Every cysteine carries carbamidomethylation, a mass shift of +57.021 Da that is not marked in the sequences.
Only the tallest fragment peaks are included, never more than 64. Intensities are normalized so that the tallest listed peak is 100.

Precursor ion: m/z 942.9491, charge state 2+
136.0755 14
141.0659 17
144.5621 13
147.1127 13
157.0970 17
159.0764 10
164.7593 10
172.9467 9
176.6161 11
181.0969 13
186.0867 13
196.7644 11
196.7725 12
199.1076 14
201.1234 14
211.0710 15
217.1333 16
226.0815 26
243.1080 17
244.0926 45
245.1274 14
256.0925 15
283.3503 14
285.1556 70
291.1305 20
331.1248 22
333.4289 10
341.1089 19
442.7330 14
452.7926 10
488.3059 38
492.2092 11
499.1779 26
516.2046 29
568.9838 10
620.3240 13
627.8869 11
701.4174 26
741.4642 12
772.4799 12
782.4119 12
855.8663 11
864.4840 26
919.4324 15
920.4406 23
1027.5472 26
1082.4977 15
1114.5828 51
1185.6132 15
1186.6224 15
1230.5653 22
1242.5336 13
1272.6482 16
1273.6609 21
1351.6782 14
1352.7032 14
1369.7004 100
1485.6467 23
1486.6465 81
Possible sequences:
1. ASDQNPSASYYNVDILK, near certain
Modifications: none
Precursor error: -3.4 ppm
Matched intensity: 41%
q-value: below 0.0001
Species: Dicentrarchus labrax
Measured neutral mass: 1883.884 Da
Residues the ladder does not order: A1-S2, D3-N5, N12-V13, D14-L16
Peak annotations:
m/z 136.0755: imm. Y
m/z 141.0659: b2-18
m/z 147.1127: y1
m/z 159.0764: b2
m/z 256.0925: b3-18
m/z 331.1248: int(SDQ)
m/z 488.3059: y4
m/z 492.2092: int(YNVD)
m/z 499.1779: b5-17
m/z 516.2046: b5
m/z 701.4174: y6
m/z 864.4840: y7
m/z 1027.5472: y8
m/z 1114.5828: y9
m/z 1185.6132: y10
m/z 1186.6224: y10 13C
m/z 1272.6482: y11
m/z 1273.6609: y11 13C
m/z 1351.6782: y12-18
m/z 1369.7004: y12

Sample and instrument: The sample originates from Dicentrarchus labrax. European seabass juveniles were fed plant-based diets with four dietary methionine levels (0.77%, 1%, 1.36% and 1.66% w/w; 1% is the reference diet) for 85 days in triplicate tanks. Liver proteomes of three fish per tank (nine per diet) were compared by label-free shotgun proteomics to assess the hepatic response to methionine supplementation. Sample conditions: material: liver; time: 85 days of feeding. Cleaved with trypsin. Acquired on Q Exactive.